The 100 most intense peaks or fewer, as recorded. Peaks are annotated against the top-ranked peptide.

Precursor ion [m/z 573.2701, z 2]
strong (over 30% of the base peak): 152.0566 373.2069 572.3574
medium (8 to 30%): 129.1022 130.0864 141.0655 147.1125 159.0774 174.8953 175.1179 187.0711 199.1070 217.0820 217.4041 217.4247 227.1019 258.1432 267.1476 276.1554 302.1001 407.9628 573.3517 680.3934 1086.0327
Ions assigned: y1-H2O (129.1022), y1-NH3 (130.0864), y1 (147.1125), a2 (159.0774), b2 (187.0711), int. PE-CO (199.1070), int. PE (227.1019), y2-H2O (258.1432), y2 (276.1554), b3 (302.1001), y3 (373.2069)
Sequence: GEDEQTIPEK
Match probability: 99%
Competing matches: n/a
Mods: none
Error: +0.7 ppm
Share of listed intensity explained: 55%
Neutral mass: 1144.526 Da
Peptide ends: one end was not made by the enzyme
Order not shown by the fragments: G1-E2, E4-I7

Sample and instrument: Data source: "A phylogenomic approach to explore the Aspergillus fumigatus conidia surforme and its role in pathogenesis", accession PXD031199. Sample details: material: conidial surface peptides (trypsin shaving); medium: potato dextrose agar. The digestion used trypsin. The mass spectrometer was Q Exactive HF.